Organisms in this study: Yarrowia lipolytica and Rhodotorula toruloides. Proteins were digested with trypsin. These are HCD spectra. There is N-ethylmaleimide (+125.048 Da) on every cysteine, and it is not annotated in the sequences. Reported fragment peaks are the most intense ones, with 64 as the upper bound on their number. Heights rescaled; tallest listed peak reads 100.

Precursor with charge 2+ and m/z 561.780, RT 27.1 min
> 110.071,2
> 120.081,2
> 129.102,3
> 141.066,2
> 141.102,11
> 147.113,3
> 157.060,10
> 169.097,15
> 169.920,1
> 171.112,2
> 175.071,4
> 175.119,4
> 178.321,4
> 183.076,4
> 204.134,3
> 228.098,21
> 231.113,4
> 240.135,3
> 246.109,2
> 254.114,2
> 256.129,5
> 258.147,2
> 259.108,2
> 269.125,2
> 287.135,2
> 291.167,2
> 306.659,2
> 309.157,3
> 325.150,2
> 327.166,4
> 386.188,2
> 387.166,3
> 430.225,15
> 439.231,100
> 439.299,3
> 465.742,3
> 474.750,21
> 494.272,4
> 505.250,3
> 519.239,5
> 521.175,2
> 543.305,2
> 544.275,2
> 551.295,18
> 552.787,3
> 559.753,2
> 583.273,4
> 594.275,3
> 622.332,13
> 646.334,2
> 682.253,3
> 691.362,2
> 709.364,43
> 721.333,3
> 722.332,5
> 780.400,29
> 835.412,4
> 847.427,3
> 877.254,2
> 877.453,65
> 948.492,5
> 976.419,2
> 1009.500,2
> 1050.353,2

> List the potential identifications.
SSAPASAGTFAR (confidence 0.99)

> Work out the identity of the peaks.
120.081	imm(F)
141.102	internal-AP-CO
157.060	b2-H2O
169.097	internal-AP
175.071	b2
175.119	y1
228.098	b3-H2O
240.135	internal-APA
246.109	b3
256.129	internal-SAP
287.135	internal-ASAG
325.150	b4-H2O
327.166	internal-SAPA
430.225	y9-H2O++
439.231	y9++
465.742	y10-H2O++
474.750	y10++
494.272	y4
551.295	y5
622.332	y6
709.364	y7
780.400	y8
877.453	y9
948.492	y10

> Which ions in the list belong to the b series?
b2 and b3.